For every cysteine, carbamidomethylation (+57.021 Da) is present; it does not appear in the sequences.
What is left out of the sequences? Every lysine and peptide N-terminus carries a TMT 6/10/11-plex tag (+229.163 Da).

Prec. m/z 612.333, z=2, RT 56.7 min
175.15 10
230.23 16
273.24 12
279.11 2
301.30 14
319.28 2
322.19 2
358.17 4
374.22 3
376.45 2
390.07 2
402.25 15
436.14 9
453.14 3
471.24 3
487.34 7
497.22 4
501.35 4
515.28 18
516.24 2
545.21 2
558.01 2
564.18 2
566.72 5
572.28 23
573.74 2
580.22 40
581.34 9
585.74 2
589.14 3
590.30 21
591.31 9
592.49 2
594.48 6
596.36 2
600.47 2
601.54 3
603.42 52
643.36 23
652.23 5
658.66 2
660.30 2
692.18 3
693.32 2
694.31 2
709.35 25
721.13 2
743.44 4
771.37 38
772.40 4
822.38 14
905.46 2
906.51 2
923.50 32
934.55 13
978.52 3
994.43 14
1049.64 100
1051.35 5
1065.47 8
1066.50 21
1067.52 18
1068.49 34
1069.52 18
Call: ATLGAQYDR (confident, 99%)
Chemical formula: C50[13C]4H87N14[15N]O17 | Calculated mass: 1222.6509 Da | Explained intensity: 61% | Cleavages seen: 8 of 8 | Taxon: Paratrimastix pyriformis | Precursor neutral mass: 1222.651 Da
What each peak is:
175.15	y1
273.24	a1
301.30	b1
374.22	a2
402.25	b2
436.14	y3-17
453.14	y3
487.34	a3
497.22	b3-18
515.28	b3
516.24	b3 iso1
564.18	y4-17
572.28	b4
603.42	p-18(2+)
643.36	b5
652.23	y5
709.35	y6
743.44	a6
771.37	b6
772.40	b6 iso1
822.38	y7
905.46	y8-18
923.50	y8
934.55	b7
1049.64	b8

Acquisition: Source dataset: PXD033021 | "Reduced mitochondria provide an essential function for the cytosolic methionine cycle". Source organism: Paratrimastix pyriformis. The peptides result from digestion with trypsin. Instrument: Orbitrap Fusion; fragmentation: CID. MS2 resolution: low (0.5 m/z tolerance).